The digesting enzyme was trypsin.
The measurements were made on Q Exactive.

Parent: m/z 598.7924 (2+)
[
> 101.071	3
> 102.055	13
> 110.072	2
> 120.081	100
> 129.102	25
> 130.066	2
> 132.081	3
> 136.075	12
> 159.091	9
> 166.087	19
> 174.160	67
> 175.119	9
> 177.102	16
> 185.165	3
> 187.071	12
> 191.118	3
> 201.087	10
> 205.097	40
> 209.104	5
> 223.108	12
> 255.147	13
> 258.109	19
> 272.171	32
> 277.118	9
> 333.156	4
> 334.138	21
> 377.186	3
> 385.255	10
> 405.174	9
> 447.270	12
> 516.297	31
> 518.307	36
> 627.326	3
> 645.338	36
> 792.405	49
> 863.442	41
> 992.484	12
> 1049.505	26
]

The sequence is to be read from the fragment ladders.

For the precursor at m/z 598.7924 in charge state 2+, the neutral mass is 1195.570 Da.

Beginning at water plus a proton (19.018), read the y ions from the C-terminus:
y1 175.119: +156.101 = R
y2 272.171: +97.052 = P
y3 385.255: +113.084 = L/I
y4 516.297: +131.042 = M
y5 645.338: +129.041 = E
y6 792.405: +147.067 = F
y7 863.442: +71.037 = A
y8 992.484: +129.042 = E
y9 1049.505: +57.021 = G
Going from the last y ion to the whole peptide (MH+): 147.07 = F

From the N-terminus, the b series, with one proton (1.007) as its origin:
b2 205.097: +204.090 = a mass that would fit F + G
b3 334.138: +129.041 = E
b4 405.174: +71.036 = A

It matches FGEAFEMIPR, which is 1195.570 Da by calculation. The steps do not tell L from I, so the letters chosen there are not shown by the ladders.

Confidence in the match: 99%
Fragment ions:
102.055: Imm-E
120.081: Imm-F
175.119: y1
177.102: a2
187.071: internal GE
201.087: internal EA
205.097: b2
255.147: y2-NH3
258.109: internal GEA
272.171: y2
277.118: internal FE
334.138: b3
385.255: y3
405.174: b4
516.297: y4
627.326: y5-H2O
645.338: y5
792.405: y6
863.442: y7
992.484: y8
1049.505: y9